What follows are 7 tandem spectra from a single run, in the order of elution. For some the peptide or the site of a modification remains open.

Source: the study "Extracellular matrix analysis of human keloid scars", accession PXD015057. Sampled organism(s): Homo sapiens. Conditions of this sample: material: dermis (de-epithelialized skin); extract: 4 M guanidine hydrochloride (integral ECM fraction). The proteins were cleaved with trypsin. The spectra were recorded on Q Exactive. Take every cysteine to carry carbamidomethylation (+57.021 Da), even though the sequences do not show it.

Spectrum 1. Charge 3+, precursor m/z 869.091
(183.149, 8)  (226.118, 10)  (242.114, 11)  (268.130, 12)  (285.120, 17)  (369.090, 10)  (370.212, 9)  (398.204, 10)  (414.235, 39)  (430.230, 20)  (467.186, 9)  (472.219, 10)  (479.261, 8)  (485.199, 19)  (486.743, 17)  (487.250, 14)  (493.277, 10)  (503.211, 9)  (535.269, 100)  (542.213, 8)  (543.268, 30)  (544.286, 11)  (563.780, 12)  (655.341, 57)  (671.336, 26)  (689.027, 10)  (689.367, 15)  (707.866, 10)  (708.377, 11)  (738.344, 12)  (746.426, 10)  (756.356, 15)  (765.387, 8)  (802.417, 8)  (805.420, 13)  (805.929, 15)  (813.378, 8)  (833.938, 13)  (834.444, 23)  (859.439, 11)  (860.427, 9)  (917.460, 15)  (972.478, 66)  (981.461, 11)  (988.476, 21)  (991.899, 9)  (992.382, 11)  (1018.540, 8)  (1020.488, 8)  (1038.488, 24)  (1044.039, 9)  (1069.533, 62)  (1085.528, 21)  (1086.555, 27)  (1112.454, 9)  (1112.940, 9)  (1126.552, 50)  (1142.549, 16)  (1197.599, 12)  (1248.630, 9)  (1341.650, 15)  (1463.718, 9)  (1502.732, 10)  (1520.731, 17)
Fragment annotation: 414.235 y4, 655.341 y7 +P[+15.9949]GA, 802.417 y8 +F, 859.439 y9 +G, 972.478 y10 +P[+15.9949], 486.743 y10^2, 1069.533 y11 +P, 535.269 y11^2, 1126.552 y12 +G, 563.780 y12^2, 1197.599 y13 +A, 1341.650 y15 +GS, 671.336 y15^2, 503.211 b6, 756.356 b9 +GPV, 813.378 b10 +G, 981.461 b12 +PA, 1038.488 b13 +G, 485.199 b6-H2O, 542.213 b7-H2O, 738.344 b9-H2O, 1020.488 b13-H2O, 226.118 int. GPA, 242.114 int. AGP[+15.9949], 268.130 int. GPP[+15.9949], 479.261 int. PVGPAG
Candidates:
1. GSDGSVGPVGPAGP[+15.9949]IGSAGPP[+15.9949]GFP[+15.9949]GAP[+15.9949]GPK (less likely)

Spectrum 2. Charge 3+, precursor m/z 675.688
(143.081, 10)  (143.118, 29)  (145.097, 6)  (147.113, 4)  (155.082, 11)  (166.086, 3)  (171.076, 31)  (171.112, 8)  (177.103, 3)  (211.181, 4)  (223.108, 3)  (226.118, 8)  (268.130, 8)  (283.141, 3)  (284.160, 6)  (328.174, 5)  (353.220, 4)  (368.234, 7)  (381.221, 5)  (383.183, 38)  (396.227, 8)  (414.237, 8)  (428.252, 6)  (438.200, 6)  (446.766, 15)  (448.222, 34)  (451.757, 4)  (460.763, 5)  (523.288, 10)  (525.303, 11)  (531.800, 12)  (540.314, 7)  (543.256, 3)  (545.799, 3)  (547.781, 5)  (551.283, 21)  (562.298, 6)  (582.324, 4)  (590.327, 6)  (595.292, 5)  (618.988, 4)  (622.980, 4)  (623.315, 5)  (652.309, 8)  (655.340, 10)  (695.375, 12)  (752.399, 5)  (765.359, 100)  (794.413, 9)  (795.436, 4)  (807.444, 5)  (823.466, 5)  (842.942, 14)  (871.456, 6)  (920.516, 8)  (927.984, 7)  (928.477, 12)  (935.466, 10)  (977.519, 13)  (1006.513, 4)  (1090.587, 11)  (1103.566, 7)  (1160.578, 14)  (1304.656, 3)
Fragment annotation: 147.113 y1 +K, 448.222 y4 +P[+15.9949]GM, 595.292 y5 +F, 652.309 y6 +G, 765.359 y7 +P[+15.9949], 383.183 y7^2, 935.466 y9 +GI, 1006.513 y10 +A, 1103.566 y11 +P, 1160.578 y12 +G, 842.942 y17^2, 871.456 y18^2 +G, 927.984 y19^2 +P[+15.9949], 618.988 y19^3, 171.112 b2 +GL, 284.160 b3 +P[+15.9949], 1090.587 b12, 545.799 b12^2, 143.118 a2, 143.081 int. P[+15.9949]G-CO, 155.082 int. GP, 171.076 int. P[+15.9949]G, 226.118 int. GPA, 283.141 int. GPAG, 525.303 int. P[+15.9949]P[+15.9949]GIK, 582.324 int. P[+15.9949]P[+15.9949]GIKG
Candidates:
1. GLP[+15.9949]GP[+15.9949]P[+15.9949]GIKGPAGIP[+15.9949]GFP[+15.9949]GMK (about even)
2. GLP[+15.9949]GPP[+15.9949]GIKGP[+15.9949]AGIP[+15.9949]GFP[+15.9949]GMK (less likely)
The fragments leave the site open.

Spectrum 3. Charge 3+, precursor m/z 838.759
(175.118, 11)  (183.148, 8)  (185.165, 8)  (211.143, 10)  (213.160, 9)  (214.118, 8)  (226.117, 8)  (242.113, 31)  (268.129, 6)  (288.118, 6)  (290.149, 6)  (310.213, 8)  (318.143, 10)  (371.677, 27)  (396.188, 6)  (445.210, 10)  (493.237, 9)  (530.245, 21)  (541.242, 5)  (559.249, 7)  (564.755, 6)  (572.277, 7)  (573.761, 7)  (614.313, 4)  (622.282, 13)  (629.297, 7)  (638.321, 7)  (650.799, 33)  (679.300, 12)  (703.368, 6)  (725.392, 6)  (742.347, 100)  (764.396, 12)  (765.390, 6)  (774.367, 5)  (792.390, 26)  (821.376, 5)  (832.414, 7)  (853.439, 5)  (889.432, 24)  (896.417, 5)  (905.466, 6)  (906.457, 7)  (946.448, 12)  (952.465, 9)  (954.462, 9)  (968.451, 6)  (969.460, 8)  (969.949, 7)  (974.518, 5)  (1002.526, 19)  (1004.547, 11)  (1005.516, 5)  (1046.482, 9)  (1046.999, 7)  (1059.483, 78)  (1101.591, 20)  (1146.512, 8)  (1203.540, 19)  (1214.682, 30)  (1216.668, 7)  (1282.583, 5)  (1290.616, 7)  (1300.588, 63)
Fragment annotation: 175.118 y1 +R, 290.149 y2 +D, 572.277 y5 +PQG, 629.297 y6 +G, 742.347 y7 +P[+15.9949], 371.677 y7^2, 445.210 y8^2 +F, 1059.483 y10 +P[+15.9949]G, 530.245 y10^2, 1146.512 y11 +S, 573.761 y11^2, 1203.540 y12 +G, 1300.588 y13 +P, 650.799 y13^2, 969.460 y20^2, 1046.482 y22^2 +PG, 213.160 b2 +IV, 310.213 b3 +P, 1101.591 b12, 1214.682 b13 +L, 564.755 y11-H2O^2, 1282.583 y13-H2O, 185.165 a2, 183.148 int. PL-CO, 211.143 int. PL, 226.117 int. PQ, 242.113 int. P[+15.9949]GA, 268.129 int. GPP[+15.9949], 318.143 int. P[+15.9949]GF, 396.188 int. P[+15.9949]GPQ, 493.237 int. PGPP[+15.9949]GA, 559.249 int. PGSP[+15.9949]GF
Candidates:
1. IVPLPGPP[+15.9949]GAEGLPGSP[+15.9949]GFP[+15.9949]GPQGDR (about even)
2. IVPLP[+15.9949]GPPGAEGLPGSP[+15.9949]GFP[+15.9949]GPQGDR (less likely)
The fragments leave the site open.

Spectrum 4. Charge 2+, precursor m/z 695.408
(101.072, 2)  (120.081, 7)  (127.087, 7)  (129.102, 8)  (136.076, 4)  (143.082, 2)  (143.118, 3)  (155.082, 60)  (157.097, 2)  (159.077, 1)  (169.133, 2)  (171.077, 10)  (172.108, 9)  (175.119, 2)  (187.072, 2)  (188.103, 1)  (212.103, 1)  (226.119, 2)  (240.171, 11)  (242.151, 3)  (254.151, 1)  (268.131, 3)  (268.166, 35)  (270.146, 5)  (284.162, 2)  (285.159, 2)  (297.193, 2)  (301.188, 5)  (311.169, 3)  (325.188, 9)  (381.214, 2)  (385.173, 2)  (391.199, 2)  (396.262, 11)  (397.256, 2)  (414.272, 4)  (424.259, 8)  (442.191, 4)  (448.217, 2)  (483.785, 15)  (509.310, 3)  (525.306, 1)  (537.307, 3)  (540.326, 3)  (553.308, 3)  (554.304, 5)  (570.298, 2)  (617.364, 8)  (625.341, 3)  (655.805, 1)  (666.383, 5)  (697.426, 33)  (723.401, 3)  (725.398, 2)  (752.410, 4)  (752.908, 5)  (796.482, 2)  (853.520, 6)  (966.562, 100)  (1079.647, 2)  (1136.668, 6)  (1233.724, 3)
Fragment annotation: 301.188 y3 +GPK, 414.272 y4 +L, 697.426 y7 +P[+15.9949]GL, 853.520 y9 +GV, 966.562 y10 +P[+15.9949], 483.785 y10^2, 1079.647 y11 +L, 540.326 y11^2, 1136.668 y12 +G, 1233.724 y13 +P, 617.364 y13^2, 157.097 b2 +GV, 254.151 b3 +P, 311.169 b4 +G, 424.259 b5 +L, 537.307 b6 +P[+15.9949], 284.162 y3-NH3, 396.262 y4-H2O, 129.102 a2, 509.310 a6, 127.087 int. PG-CO, 143.082 int. P[+15.9949]G-CO, 155.082 int. PG, 171.077 int. P[+15.9949]G, 268.166 int. PGL, 270.146 int. P[+15.9949]GV, 381.214 int. PGLP[+15.9949]
Candidates:
1. GVPGLP[+15.9949]GVP[+15.9949]GLLGPK (more likely than not)

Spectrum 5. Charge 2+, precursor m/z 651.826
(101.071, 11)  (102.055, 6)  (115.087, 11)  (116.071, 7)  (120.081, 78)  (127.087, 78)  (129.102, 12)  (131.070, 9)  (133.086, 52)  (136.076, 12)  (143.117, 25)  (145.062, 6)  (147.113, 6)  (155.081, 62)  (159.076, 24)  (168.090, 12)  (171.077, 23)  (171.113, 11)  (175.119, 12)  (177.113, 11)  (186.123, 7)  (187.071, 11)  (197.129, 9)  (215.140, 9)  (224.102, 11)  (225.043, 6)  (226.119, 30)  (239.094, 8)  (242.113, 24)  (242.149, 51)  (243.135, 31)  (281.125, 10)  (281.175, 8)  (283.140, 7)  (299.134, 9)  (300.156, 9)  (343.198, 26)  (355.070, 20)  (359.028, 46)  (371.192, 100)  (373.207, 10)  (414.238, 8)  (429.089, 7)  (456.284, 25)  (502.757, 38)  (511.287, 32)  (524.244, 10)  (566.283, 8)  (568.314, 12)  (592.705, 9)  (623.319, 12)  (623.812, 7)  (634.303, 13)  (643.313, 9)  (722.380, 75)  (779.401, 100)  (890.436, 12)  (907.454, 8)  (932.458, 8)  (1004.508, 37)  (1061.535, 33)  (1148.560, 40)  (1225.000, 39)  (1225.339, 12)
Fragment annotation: 147.113 y1 +K, 414.238 y4 +P[+15.9949]GP, 511.287 y5 +P, 568.314 y6 +G, 722.380 y8 +PG, 779.401 y9 +G, 907.454 y10 +Q, 1004.508 y11 +P, 502.757 y11^2, 1061.535 y12 +G, 1148.560 y13 +S, 623.319 y14^2 +P, 155.081 b2 +GP, 242.113 b3 +S, 299.134 b4 +G, 524.244 b6 +PQ, 129.102 y1-H2O, 890.436 y10-NH3, 566.283 y13-NH3^2, 224.102 b3-H2O, 281.125 b4-H2O, 127.087 a2, 643.313 prec-NH3^2, 145.062 int. SG, 171.077 int. P[+15.9949]G, 226.119 int. PQ, 283.140 int. GPQ, 101.071 immonium Q
Candidates:
1. GPSGPQGPGGPP[+15.9949]GPK (about even)
2. GPSGPQGPGGPPGP[+15.9949]K (less likely)
The fragments leave the site open.

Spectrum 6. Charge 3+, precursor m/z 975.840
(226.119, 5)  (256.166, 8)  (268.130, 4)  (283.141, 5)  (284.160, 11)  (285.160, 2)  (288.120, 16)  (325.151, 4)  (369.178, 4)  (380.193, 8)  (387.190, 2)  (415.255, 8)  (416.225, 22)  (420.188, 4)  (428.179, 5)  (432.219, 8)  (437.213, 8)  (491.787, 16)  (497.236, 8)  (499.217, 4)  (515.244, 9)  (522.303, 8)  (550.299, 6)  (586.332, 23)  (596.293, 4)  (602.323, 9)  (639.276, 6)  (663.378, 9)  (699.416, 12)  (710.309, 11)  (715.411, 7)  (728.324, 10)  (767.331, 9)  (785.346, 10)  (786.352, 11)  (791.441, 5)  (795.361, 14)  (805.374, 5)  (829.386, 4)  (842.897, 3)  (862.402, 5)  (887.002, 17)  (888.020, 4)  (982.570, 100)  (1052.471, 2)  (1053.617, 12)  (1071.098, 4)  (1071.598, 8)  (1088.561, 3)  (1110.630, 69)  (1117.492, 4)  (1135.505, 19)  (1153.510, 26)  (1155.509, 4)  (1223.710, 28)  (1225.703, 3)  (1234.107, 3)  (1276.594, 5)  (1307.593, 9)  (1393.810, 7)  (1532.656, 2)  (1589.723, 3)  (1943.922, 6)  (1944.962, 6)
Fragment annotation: 416.225 y4, 586.332 y6 +GL, 699.416 y7 +L, 982.570 y10 +P[+15.9949]GI, 491.787 y10^2, 1053.617 y11 +A, 1110.630 y12 +G, 1223.710 y13 +L, 1393.810 y15 +GL, 887.002 y19^2, 1071.098 y23^2, 428.179 b5, 499.217 b6 +A, 728.324 b9 +GTA, 785.346 b10 +G, 1052.471 b13 +PP[+15.9949]G, 1153.510 b14 +T, 1307.593 b16 +PG, 1589.723 b19 +PQG, 1943.922 b23, 285.160 y6-NH3^2, 639.276 b8-H2O, 710.309 b9-H2O, 767.331 b10-H2O, 1135.505 b14-H2O, 226.119 int. PQ, 268.130 int. GPP[+15.9949], 283.141 int. GPQ, 284.160 int. P[+15.9949]GI, 325.151 int. GPP[+15.9949]G, 369.178 int. PP[+15.9949]GT, 380.193 int. PGPQ, 437.213 int. PGPQG, 550.299 int. PGPQGL, 1071.598 y23^2 M+1
Candidates:
1. GPSGEAGTAGPP[+15.9949]GTPGPQGLLGAP[+15.9949]GILGLPGSR (more likely than not)

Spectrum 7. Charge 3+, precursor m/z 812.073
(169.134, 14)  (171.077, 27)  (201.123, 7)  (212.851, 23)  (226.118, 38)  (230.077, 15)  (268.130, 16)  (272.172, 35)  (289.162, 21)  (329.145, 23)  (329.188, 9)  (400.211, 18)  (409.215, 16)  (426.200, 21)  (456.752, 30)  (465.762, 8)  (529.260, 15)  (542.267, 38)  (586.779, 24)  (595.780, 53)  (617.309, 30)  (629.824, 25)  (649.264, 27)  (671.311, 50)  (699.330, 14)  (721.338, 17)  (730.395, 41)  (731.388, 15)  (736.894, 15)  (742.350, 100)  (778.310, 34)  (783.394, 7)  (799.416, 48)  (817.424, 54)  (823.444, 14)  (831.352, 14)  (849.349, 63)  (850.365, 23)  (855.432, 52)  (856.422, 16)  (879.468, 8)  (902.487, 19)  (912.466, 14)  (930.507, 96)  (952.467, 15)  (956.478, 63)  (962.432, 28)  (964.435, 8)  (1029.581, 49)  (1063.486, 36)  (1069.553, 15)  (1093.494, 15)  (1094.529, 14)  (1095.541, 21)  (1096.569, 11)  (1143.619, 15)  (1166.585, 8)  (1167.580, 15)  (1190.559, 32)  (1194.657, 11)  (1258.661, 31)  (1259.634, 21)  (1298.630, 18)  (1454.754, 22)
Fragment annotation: 649.264 y5, 778.310 y6 +E, 849.349 y7 +A, 962.432 y8 +I, 1063.486 y9 +T, 617.309 b5, 730.395 b6 +L, 817.424 b7 +S, 409.215 b7^2, 930.507 b8 +I, 465.762 b8^2, 1029.581 b9 +V, 1143.619 b10 +N, 1258.661 b11 +D, 629.824 b11^2, 736.894 b13^2 +LT, 831.352 y7-H2O, 799.416 b7-H2O, 400.211 b7-H2O^2, 456.752 b8-H2O^2, 1454.754 b13-H2O, 201.123 int. LS, 230.077 int. ND, 329.145 int. VND
Candidates:
1. M[+15.9949]RDVVLSIVNDLTIAESNCP[+15.9949]R (about even)